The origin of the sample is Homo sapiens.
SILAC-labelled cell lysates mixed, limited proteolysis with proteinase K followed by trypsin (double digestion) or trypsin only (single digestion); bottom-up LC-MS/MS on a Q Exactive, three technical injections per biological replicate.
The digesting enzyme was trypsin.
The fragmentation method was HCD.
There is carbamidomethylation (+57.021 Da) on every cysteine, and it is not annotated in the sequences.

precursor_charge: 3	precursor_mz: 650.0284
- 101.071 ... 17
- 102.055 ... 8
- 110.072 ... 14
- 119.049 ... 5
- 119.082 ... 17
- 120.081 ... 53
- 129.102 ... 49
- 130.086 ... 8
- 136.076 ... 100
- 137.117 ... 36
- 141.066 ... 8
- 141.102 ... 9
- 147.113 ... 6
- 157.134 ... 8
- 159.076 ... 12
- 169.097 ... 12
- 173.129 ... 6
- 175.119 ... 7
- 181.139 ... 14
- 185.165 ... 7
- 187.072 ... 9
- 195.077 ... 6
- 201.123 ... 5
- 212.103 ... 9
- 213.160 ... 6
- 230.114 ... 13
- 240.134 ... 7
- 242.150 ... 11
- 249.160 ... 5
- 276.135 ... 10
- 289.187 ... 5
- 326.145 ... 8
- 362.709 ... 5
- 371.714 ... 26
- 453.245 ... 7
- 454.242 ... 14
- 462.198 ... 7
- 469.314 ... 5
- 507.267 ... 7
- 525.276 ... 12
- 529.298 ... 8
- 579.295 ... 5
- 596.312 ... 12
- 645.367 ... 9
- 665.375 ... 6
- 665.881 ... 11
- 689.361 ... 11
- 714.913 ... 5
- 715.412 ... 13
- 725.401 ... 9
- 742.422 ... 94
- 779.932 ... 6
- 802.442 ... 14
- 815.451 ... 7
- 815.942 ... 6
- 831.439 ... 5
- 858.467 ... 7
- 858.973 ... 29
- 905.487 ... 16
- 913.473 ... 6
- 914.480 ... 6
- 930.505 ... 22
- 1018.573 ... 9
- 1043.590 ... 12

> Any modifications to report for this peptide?
No, none to report.

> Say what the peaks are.
y1+ 147.113 | y3+ 289.187 | y6+ 645.367 | y7+ 742.422 | y7++ 371.714 | y8+ 905.487 | y8++ 453.245 | y9+ 1018.573 | b2+ 187.072 | b4+ 462.198 | b6+ 689.361 | b7+ 802.442 | b8+ 930.505 | b9+ 1043.590 | y1-H2O+ 129.102 | y1-NH3+ 130.086 | y2-NH3+ 201.123 | y7-NH3+ 725.401 | b8-NH3+ 913.473 | a2+ 159.076 | internal VL-CO 185.165 | internal PN 212.103 | internal VL 213.160 | internal LQ 242.150 | internal FQ 276.135 | internal PNN 326.145 | internal PNNK 454.242 | internal QKVL 469.314 | internal PNNKA 525.276 | internal PNNKAA 596.312 | immonium Q 101.071 | immonium F 120.081 | immonium Y 136.076 | b8-NH3+ 13C 914.480

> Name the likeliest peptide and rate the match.
1. ADFQKVLQLYPNNKAAK (0.99)

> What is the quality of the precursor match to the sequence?
m/z calculated: 650.0265. Resulting error: +2.9 ppm.

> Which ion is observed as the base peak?
The peak at m/z 136.076 comes from immonium Y, that is, the immonium ion of tyrosine.